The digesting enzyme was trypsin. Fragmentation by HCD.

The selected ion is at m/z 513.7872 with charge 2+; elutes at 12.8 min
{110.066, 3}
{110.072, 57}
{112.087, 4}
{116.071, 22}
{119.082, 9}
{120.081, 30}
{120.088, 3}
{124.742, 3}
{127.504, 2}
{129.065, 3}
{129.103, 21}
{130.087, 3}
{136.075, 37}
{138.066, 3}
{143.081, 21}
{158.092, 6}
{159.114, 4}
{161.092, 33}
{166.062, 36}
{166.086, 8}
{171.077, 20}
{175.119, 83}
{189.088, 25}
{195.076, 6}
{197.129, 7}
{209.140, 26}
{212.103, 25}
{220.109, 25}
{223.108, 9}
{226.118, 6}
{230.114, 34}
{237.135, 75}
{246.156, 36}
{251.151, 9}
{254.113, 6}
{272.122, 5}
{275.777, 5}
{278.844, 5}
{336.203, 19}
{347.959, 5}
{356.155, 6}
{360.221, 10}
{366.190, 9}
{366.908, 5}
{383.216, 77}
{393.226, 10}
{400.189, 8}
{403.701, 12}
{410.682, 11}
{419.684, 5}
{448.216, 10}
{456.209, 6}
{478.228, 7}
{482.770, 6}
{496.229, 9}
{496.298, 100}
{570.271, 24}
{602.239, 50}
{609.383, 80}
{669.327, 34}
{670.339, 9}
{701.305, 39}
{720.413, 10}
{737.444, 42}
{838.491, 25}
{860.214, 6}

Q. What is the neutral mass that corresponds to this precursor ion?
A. 1025.560 Da, where the mass equals 2 times (m/z − 1.00728).

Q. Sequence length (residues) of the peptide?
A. Peptide length = 9 residues.

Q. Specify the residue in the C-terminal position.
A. R (arginine).

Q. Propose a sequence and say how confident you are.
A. TSTQLLHAR, very high, 99%

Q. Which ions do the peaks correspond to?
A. 175.119 = y1, 246.156 = y2, 383.216 = y3, 496.298 = y4, 609.383 = y5, 737.444 = y6, 838.491 = y7, 189.088 = b2, 158.092 = y1-NH3, 366.190 = y3-NH3, 720.413 = y6-NH3, 171.077 = b2-H2O, 272.122 = b3-H2O, 161.092 = a2, 212.103 = int TQ-H2O, 230.114 = int TQ, 251.151 = int LH, 110.072 = imm H, 112.087 = imm R-NH3

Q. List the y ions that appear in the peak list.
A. y1, y2, y3, y4, y5, y6 and y7.

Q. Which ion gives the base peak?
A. You are looking at y4 at m/z 496.298, which corresponds to the last 4 residues (LHAR), charge 1+.

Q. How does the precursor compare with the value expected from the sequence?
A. That is an error of -1.9 ppm, since the calculated m/z is 513.7882.

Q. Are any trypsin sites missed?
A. No missed sites.